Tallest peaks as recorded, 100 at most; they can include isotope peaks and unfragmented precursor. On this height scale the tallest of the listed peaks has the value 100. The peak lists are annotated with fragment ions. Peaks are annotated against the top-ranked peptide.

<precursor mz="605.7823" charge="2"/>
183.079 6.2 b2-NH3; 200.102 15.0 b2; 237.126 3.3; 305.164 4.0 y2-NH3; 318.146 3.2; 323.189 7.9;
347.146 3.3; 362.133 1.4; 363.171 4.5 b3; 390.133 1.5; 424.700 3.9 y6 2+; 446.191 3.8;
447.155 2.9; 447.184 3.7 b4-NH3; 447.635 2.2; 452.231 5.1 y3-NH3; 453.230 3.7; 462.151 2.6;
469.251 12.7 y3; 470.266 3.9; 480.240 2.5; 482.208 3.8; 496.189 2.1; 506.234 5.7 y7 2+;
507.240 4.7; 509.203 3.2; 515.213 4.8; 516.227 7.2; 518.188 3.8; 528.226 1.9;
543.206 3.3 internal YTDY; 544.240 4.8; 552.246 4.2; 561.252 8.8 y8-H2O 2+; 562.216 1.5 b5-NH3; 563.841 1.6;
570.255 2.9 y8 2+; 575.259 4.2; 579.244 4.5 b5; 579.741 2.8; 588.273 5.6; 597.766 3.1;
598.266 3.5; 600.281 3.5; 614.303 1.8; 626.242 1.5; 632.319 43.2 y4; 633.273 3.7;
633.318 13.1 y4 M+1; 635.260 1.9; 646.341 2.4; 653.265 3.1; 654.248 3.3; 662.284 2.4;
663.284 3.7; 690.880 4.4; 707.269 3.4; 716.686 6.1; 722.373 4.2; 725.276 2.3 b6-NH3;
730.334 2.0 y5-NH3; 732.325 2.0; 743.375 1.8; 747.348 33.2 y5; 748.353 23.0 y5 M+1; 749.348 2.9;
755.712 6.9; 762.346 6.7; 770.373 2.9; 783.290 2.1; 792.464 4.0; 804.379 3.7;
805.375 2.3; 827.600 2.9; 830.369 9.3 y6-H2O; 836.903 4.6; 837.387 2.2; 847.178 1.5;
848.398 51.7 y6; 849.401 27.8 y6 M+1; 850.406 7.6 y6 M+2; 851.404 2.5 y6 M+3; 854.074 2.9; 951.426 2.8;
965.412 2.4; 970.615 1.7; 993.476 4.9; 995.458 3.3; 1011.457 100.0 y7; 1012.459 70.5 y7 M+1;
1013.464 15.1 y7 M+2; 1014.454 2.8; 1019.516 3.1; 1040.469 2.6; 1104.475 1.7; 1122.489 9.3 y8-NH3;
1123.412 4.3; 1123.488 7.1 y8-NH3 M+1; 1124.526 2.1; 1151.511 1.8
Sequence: AQYTDYFFR 99%
PTMs: none | Chemical formula: C58H75N13O16 | Mass error: +3.8 ppm | Bond coverage: 6 of 8 | Observed mass: 1209.550 Da

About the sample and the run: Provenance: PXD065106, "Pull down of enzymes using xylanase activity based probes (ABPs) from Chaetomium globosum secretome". Sample source (organism): Chaetomium globosum. Conditions of this sample: material: secretome; medium: Mandels medium with 10 g/L arabinoxylan; extract: streptavidin bead pull-down, tryptic digest. Protease for the digest: trypsin. Tandem mass spectra were obtained on timsTOF HT.